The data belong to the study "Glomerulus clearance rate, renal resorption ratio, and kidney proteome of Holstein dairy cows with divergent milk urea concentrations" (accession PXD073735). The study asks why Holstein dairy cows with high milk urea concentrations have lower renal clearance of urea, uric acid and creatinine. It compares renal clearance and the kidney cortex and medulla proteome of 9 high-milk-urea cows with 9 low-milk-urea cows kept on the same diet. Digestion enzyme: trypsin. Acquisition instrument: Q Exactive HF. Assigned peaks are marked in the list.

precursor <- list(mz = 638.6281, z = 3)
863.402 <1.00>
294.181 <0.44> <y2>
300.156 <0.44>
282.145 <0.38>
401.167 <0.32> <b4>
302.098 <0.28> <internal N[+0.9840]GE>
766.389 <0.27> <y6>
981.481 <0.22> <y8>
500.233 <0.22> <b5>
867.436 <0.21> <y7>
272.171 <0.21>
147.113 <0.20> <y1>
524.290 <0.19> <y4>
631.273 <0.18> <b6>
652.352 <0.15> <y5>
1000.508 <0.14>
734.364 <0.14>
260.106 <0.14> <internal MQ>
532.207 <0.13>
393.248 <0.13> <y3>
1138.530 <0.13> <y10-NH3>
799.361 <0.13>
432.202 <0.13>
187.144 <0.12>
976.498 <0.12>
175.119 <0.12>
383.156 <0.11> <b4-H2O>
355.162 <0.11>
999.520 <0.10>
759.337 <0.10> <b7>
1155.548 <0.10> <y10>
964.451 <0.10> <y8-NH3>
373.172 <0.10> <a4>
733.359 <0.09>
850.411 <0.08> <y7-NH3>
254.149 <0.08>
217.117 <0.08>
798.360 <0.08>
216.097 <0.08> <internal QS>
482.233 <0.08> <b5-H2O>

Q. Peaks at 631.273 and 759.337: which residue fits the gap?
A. A gap of 128.064 fits glutamine (Q), residue mass 128.059.

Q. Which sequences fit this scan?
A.
1. VN[+0.9840]GEVMQSSNTNQMVFK - 95%

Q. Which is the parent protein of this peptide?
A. Oxaloacetate tautomerase FAHD2A, mitochondrial (FAHD2A, F1MLX0), residues 239 to 255.